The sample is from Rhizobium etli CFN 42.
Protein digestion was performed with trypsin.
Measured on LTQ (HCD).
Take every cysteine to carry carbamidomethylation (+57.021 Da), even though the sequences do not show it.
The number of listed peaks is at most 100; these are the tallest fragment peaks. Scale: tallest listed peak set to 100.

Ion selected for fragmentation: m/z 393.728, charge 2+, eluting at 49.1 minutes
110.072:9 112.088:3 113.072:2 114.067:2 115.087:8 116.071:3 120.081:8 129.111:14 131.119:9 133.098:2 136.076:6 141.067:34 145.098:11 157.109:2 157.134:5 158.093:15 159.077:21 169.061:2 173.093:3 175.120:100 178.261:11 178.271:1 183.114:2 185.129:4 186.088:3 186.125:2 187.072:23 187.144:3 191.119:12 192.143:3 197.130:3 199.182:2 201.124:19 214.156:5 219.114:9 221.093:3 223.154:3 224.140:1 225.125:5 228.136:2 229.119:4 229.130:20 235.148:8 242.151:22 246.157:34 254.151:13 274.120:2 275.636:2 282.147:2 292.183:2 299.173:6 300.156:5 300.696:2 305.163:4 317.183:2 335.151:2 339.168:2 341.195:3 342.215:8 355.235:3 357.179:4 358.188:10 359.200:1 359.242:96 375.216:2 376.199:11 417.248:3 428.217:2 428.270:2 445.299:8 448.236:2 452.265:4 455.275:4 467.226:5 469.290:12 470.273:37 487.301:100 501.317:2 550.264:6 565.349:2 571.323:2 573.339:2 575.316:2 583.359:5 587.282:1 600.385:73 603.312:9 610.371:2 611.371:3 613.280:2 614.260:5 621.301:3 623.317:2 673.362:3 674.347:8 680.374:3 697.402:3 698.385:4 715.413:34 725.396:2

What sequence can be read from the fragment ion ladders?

Precursor m/z 393.728 at 2+ works out to 785.441 Da neutral mass.

y ions: C-terminus first, starting mass water plus a proton (19.018):
y1 175.120: +156.102 = R
y2 246.157: +71.037 = A
y3 359.242: +113.085 = L/I
y4 487.301: +128.059 = Q
y5 600.385: +113.084 = L/I
y6 715.413: +115.028 = D
The last y ion falls 71.04 short of MH+, which corresponds to A

b series from the N-terminal end, starting value H+ (1.007):
b? 187.072: +186.065 = maybe W, or A + D, or E + G; order not shown
b? 300.156: +113.084 = L/I
b? 428.217: +128.061 = Q
Interval from the last b ion to the full peptide (MH+ less H2O): 340.22 = an open gap

The matching sequence is ADLQIAR, which has a calculated mass of 785.440 Da. The steps do not tell L from I, so the letters chosen there are not shown by the ladders.

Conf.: confident
Interpreted peaks:
ion	m/z
y1	175.120
y2	246.157
y3	359.242
y4	487.301
y5	600.385
y5 2+	300.696
y6	715.413
b2	187.072
b3	300.156
b4	428.217
y1-H2O	157.109
y1-NH3	158.093
y2-NH3	229.130
y3-NH3	342.215
y4-H2O	469.290
y4-NH3	470.273
y5-NH3	583.359
y5-NH3 2+	292.183
y6-H2O	697.402
y6-NH3	698.385
b2-H2O	169.061
b3-H2O	282.147
a2	159.077
internal IA-CO	157.134
internal IA	185.129
internal DL-CO	201.124
internal LQ-CO	214.156
internal DL	229.119
internal LQ	242.151
internal LQI	355.235
internal DLQ	357.179
R-NH3 immonium	112.088